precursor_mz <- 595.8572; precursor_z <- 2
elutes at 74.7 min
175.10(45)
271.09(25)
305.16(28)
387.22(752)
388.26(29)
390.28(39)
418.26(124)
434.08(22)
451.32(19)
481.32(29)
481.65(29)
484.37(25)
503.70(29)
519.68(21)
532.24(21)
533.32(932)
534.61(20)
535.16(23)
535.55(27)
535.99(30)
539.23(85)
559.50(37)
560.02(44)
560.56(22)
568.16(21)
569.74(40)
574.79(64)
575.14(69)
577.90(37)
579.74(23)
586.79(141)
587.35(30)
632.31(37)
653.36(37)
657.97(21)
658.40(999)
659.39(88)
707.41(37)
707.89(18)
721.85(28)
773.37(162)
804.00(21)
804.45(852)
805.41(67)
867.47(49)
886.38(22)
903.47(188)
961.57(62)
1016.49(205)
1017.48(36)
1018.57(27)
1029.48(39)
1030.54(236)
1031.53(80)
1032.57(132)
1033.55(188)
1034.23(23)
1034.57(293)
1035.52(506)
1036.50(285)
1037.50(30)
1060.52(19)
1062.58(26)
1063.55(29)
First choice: (+304.21)-IDVGDVLR (prob. 0.99)
Elemental formula: C46[13C]7H92N12[15N]2O16
Mass error: +0.6 ppm
Intensity explained: 61%
Backbone bonds with an ion: 6 of 7
From protein: glycogen phosphorylase (KY5_5584, A0A291QG66)
Protein positions: 356-363
Observed mass: 1189.700 Da
Fragment annotation: y1+ 175.10 | y3+ 387.22 | y3+ iso1 388.26 | a1+ 390.28 | b1+ 418.26 | b2+ 533.32 | prec-H2O++ 586.79 | b3+ 632.31 | y6+ 658.40 | y6+ iso1 659.39 | y7+ 773.37 | b5+ 804.45 | b5+ iso1 805.41 | b6+ 903.47 | b7+ 1016.49 | b7+ iso1 1017.48

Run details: The sample derives from Streptomyces formicae. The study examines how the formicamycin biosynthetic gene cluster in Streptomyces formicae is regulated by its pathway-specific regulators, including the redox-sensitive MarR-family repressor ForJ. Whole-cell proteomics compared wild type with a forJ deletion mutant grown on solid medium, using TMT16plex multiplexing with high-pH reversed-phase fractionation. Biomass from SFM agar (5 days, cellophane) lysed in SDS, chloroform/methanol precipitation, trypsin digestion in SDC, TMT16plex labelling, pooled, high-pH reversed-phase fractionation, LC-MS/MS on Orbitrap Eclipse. Experimental condition: material: whole-cell biomass; medium: SFM agar; time: 5 days growth. The proteins were cleaved with trypsin. The instrument was Orbitrap Eclipse, and the fragmentation method was CID. The fragment scans are low resolution (about ±0.5 m/z).